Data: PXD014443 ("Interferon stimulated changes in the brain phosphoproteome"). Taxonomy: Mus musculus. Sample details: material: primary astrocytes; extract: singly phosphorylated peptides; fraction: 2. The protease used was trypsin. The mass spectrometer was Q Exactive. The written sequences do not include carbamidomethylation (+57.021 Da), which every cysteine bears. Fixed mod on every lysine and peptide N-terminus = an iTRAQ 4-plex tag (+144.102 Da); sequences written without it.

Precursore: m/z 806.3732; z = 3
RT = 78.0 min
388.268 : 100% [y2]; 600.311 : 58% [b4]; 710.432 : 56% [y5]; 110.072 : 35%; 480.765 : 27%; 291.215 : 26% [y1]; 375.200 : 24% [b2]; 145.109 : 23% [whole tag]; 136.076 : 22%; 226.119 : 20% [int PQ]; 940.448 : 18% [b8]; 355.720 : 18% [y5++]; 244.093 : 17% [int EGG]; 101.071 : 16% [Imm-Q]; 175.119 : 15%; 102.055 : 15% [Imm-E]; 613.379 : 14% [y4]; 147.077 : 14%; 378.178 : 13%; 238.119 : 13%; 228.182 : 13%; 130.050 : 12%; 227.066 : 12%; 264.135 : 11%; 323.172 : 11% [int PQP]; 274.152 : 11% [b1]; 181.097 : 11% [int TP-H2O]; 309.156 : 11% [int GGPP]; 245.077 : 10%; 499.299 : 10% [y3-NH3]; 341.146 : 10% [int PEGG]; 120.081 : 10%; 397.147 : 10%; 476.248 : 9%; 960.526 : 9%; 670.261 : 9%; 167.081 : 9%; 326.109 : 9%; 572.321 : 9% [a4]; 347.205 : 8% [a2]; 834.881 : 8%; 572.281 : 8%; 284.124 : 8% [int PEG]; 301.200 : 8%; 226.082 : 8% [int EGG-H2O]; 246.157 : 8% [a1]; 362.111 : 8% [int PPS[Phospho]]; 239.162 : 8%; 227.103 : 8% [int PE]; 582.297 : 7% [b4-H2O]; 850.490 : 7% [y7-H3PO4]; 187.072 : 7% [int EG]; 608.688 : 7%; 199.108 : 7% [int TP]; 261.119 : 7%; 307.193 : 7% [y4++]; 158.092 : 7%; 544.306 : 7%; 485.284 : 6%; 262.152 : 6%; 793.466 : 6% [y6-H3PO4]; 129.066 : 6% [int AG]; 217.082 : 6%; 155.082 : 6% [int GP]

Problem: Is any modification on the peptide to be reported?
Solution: Modified: yes (phosphorylation on S11 and phosphorylation on T15).

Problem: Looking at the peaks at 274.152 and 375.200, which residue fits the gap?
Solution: Taking the difference yields 101.048, in agreement with threonine (T), residue mass 101.048.

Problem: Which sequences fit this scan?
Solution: ETPQPEGGPPS[Phospho]PAGT[Phospho]PPQPK
Estimated confidence: secure, 99%
Close rivals: none in contention

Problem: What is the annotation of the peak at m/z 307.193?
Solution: The peak at m/z 307.193 comes from y4++, that is, the last 4 residues (PQPK), charge 2+.

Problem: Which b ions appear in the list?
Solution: b1, b2, b4 and b8.

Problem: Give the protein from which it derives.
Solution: Junctophilin-2 (Jph2, Q9ET78), residues 469 to 488.

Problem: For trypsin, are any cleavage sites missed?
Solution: No site was missed.